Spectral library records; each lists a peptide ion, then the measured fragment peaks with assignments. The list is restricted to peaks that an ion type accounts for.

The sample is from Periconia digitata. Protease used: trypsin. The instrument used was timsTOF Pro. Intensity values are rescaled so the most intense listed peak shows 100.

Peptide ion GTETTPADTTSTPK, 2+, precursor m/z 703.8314
371.150: 2 = b4-18
389.169: 2 = b4
472.200: 15 = b5-18
490.209: 9 = b5
634.340: 2 = y6
695.320: 3 = precursor-17^2+
749.368: 2 = y7
820.408: 2 = y8
899.440: 2 = y9-18
917.452: 100 = y9
1000.489: 2 = y10-18
1018.499: 19 = y10
1119.541: 12 = y11
1248.578: 7 = y12
ID confidence: high

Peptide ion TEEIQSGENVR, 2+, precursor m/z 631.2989
231.094: 7 = b2
342.121: 4 = b3-18
360.137: 27 = b3
445.229: 6 = a4
473.219: 8 = b4
517.272: 7 = y4
557.267: 7 = y5-17
573.279: 9 = a5
574.288: 19 = y5
601.280: 7 = b5
661.321: 94 = y6
789.383: 100 = y7
902.456: 31 = y8
1013.494: 5 = y9-18
1031.505: 36 = y9
ID confidence: high

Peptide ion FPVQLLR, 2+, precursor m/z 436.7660
288.201: 7 = y2
363.231: 9 = y6^2+
401.283: 7 = y3
529.339: 77 = y4
628.403: 100 = y5
725.461: 82 = y6
ID confidence: high

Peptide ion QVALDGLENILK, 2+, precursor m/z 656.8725
228.129: 4 = b2
260.194: 3 = y2
299.165: 3 = b3
395.226: 5 = b4-17
487.318: 5 = y4
499.280: 2 = y9-17^2+
507.791: 3 = y9^2+
509.275: 10 = b5-18
527.278: 7 = b5
567.266: 3 = b6-17
616.360: 16 = y5
679.380: 2 = b7-18
729.447: 4 = y6
786.469: 55 = y7
808.412: 3 = b8-18
826.421: 12 = b8
883.475: 2 = y8-18
901.494: 100 = y8
996.571: 2 = y9-18
1014.583: 33 = y9
1035.540: 6 = b10-18
1068.577: 4 = y10-17
1085.614: 92 = y10
1148.612: 5 = b11-18
1184.682: 5 = y11
1312.737: 18 = precursor
ID confidence: high